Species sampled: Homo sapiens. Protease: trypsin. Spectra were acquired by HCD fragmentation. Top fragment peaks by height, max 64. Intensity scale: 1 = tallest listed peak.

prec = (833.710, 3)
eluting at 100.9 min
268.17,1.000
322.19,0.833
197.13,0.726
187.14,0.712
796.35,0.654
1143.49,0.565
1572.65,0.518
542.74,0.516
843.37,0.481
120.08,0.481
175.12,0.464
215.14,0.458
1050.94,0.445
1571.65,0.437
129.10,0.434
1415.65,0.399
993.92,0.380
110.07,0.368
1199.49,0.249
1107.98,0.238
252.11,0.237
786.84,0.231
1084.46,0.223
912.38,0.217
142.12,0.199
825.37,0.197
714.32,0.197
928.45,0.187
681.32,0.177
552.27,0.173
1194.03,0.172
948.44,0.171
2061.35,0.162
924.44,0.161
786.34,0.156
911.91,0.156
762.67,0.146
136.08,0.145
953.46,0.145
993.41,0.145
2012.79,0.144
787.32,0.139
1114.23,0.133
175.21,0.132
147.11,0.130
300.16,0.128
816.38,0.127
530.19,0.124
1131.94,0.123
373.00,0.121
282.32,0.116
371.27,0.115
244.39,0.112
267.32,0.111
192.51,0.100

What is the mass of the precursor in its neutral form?
Applying (m/z − 1.00728) × 3 yields 2498.108 Da.

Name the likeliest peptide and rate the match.
1. LTALDYHNPAGFN[Deamidated]C[Carbamidomethyl]KDETEFR - probable

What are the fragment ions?
110.07	imm H
120.08	imm F
136.08	imm Y
175.12	y1+
187.14	a2+
197.13	b2-H2O+
215.14	b2+
252.11	int. HN
268.17	b3-H2O+
300.16	int. ALD
322.19	y2+
542.74	y8++
552.27	y4+
681.32	y5+
786.34	y13++
786.84	y13++ isotope
796.35	y6+
843.37	y14++
911.91	y15++
924.44	y7+
928.45	b8+
993.41	y16++
1050.94	y17++
1084.46	y8+
1199.49	y9+
1415.65	b13+
1571.65	y13+
1572.65	y13+ isotope

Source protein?
RNA transcription, translation and transport factor protein (RTRAF, Q9Y224), residues 6 to 26.